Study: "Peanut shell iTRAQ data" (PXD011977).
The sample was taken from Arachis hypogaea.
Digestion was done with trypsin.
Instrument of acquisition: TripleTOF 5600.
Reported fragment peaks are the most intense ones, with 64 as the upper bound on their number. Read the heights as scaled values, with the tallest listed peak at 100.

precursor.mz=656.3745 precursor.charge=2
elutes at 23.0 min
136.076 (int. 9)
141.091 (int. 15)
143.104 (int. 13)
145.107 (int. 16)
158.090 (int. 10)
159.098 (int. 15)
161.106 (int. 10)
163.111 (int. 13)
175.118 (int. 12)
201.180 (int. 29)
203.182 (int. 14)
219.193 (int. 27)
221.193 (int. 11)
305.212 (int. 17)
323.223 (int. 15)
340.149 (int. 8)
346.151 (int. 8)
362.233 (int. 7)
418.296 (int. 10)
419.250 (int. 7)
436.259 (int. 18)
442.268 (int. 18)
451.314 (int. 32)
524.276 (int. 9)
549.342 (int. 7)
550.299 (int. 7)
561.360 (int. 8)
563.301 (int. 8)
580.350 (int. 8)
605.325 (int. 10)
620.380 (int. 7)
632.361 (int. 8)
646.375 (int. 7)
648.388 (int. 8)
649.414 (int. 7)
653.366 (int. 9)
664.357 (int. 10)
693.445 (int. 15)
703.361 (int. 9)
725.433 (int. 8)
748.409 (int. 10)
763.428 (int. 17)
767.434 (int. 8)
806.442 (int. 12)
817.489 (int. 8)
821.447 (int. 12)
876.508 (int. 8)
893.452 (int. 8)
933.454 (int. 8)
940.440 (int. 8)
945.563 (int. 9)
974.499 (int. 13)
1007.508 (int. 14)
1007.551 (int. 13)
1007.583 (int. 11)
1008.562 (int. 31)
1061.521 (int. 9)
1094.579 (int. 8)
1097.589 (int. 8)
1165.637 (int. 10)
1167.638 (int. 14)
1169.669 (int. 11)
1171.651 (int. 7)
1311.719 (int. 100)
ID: (itraq8)-MIVTTVGMR (prob. 45%) / (itraq8)-MLVTTVGMR (prob. 45%)
Measured neutral mass: 1310.734 Da
Fragment ions under the best match: 436.259 b1; 763.428 y7; 175.118 y1; 158.090 y1-17; 664.357 y6; 346.151 y3-17; 876.508 y8; 563.301 y5; 549.342 b2